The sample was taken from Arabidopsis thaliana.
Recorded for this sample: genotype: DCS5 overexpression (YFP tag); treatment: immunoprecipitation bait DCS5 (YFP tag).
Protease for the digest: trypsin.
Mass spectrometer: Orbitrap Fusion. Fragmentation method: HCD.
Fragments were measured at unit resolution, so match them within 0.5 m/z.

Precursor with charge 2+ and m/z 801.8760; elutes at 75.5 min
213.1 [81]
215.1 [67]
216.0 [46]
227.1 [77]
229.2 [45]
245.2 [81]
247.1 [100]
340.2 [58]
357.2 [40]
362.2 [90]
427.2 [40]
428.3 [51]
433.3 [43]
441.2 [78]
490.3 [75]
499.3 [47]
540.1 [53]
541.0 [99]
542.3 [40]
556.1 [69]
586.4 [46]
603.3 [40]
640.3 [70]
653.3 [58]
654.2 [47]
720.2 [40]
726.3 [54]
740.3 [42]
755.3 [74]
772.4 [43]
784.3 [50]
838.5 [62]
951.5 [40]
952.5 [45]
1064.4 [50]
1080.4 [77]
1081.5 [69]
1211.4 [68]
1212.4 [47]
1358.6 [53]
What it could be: {"SGAPDPESPNQMFIL": "99%"}
PTMs: none
Molecular formula: C70H107N17O24S
Error: -1.3 ppm
Share of listed intensity explained: 24%
Backbone bonds with an ion: 6 of 14
Termini: one end was not made by the enzyme
Order taken from the database: S1-D5, P6-P9
Explained peaks: 227.1: y2-H2O+; 245.2: y2+; 428.3: b5+; 838.5: b9+; 952.5: b10+; 1080.4: b11+; 1211.4: b12+; 1212.4: b12+ M+1; 1358.6: b13+